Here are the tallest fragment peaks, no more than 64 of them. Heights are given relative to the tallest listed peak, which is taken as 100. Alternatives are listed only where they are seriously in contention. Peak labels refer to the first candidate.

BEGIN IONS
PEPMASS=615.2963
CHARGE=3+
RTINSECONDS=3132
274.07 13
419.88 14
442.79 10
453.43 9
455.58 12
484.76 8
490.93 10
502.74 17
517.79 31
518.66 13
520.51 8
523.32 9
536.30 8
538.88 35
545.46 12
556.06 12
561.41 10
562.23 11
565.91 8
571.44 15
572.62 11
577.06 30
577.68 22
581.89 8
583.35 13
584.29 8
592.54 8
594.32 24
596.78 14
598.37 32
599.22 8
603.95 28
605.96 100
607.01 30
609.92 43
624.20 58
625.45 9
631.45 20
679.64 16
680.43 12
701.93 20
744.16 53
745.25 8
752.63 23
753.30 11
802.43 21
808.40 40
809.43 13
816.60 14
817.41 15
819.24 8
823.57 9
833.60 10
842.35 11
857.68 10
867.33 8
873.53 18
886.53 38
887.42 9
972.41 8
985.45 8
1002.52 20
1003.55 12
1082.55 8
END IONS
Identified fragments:
y5: 631.45
y7 +EI: 873.53
y8 +E: 1002.52
y10^2 +PM[+15.9949]: 624.20
y12^2 +QE: 752.63
y13^2 +Q: 816.60
b5: 598.37
b7 +PM[+15.9949]: 842.35
y8-NH3: 985.45
b5 isotope: 599.22
y8 isotope: 1003.55
Leading candidate: DPQQEPM[+15.9949]EEIENLKK
Probability correct: 99%
PTMs: oxidation on M7; Precursor error: +0.1 ppm; Explained intensity: 19%; Bonds covered: 6 of 14; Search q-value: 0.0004; Protein: Pericentriolar material 1 protein (PCM1, Q15154); Species: Homo sapiens; Neutral mass: 1842.867 Da

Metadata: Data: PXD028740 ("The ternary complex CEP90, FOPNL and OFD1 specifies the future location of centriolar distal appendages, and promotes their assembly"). The sample was obtained from Homo sapiens. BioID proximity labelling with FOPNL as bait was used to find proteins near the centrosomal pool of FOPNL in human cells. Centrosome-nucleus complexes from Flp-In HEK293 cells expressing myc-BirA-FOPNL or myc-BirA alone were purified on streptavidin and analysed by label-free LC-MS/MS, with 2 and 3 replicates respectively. Experimental condition: strain: HEK293 Flp-In T-REx; material: centrosome-nucleus complexes; extract: streptavidin pull-down (BioID). Proteolytic enzyme: trypsin. Which instrument and fragmentation? Orbitrap Fusion and CID. Low-resolution MS/MS; allow 0.5 m/z on fragment masses.